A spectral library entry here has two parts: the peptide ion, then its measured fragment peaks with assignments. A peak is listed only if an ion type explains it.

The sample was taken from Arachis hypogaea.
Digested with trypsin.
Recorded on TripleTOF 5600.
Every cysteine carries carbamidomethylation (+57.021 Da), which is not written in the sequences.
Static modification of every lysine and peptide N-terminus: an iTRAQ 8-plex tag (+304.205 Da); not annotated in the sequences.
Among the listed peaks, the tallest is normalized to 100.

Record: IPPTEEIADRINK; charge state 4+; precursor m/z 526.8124
BEGIN PEAKS
390.299:17 = a1
417.777:10 = y4^2
418.296:100 = b1
451.313:52 = y1
510.803:13 = y6^2
827.463:11 = b12^2
1391.780:13 = y9
1492.837:13 = y10
END PEAKS
Assignment confidence: very high

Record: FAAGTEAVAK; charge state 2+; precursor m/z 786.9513
BEGIN PEAKS
305.211:4 = whole tag
424.279:2 = a1
451.311:4 = y1
452.281:14 = b1
522.357:7 = y2
523.317:8 = b2
566.367:1 = a3
594.355:6 = b3
621.422:2 = y3
651.376:2 = b4
692.461:2 = y4
752.423:1 = b5
777.960:2 = precursor-H2O^2
881.455:1 = b6
952.508:5 = b7
979.581:5 = y7
1050.600:2 = y8
1051.590:6 = b8
1121.637:6 = y9
1122.613:2 = b9
1572.925:100 = precursor
END PEAKS
Assignment confidence: very high

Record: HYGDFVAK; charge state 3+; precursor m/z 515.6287
BEGIN PEAKS
110.069:64 = imm. H
136.074:81 = imm. Y
221.093:7 = int(YG)
221.636:25 = b1^2
331.680:16 = b3^2
336.121:27 = int(YGD)
414.277:30 = a1
442.271:91 = b1
451.316:71 = y1
522.356:100 = y2
577.336:6 = a2
605.334:6 = b2
621.416:19 = y3
768.487:7 = y4
777.386:50 = b4
896.454:45 = a5
924.450:36 = b5
940.557:5 = y6
995.528:10 = a6
1023.526:9 = b6
END PEAKS
Assignment confidence: very high